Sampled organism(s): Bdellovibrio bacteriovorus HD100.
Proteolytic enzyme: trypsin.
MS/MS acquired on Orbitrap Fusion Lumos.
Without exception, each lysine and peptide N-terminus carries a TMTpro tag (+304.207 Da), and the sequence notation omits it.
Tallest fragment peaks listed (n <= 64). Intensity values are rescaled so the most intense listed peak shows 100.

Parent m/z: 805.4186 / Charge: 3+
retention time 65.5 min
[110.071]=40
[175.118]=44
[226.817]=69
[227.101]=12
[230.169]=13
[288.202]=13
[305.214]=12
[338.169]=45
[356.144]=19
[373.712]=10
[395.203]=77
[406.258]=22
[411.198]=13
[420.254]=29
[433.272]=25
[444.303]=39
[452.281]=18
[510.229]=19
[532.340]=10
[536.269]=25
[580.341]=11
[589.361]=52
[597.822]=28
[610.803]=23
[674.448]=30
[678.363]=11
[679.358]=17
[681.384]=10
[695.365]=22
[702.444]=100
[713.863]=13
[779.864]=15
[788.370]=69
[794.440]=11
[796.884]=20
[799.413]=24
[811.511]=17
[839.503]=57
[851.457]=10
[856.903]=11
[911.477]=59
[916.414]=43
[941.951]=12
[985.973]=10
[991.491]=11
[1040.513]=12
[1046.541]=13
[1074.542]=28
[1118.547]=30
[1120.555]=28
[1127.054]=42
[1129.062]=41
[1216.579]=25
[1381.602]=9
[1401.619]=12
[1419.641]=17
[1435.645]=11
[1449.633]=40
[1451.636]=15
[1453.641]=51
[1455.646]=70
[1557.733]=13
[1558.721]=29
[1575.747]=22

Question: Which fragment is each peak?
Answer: y1+ = 175.12 | y3+ = 444.30 | y9++ = 610.80 | y12+ = 1575.75 | y12++ = 788.37 | y13++ = 856.90 | y15++ = 941.95 | y16++ = 991.49 | b1+ = 433.27 | b2+ = 532.34 | b3+ = 589.36 | b4+ = 702.44 | b5+ = 839.50 | b5++ = 420.25 | b8++ = 597.82 | b9++ = 679.36 | b14++ = 985.97 | b16++ = 1120.56 | y8-NH3+ = 1040.51 | y12-H2O+ = 1557.73 | y12-NH3+ = 1558.72 | y12-NH3++ = 779.86 | b10-H2O++ = 713.86 | a4+ = 674.45 | a5+ = 811.51 | prec-H2O+++ = 799.41 | PE internal = 227.10 | PEE internal = 356.14 | immonium H = 110.07 | whole tag = 305.21

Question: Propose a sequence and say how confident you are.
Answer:
1) QVGLHPEEYSFYTDLRR (confidence 0.99)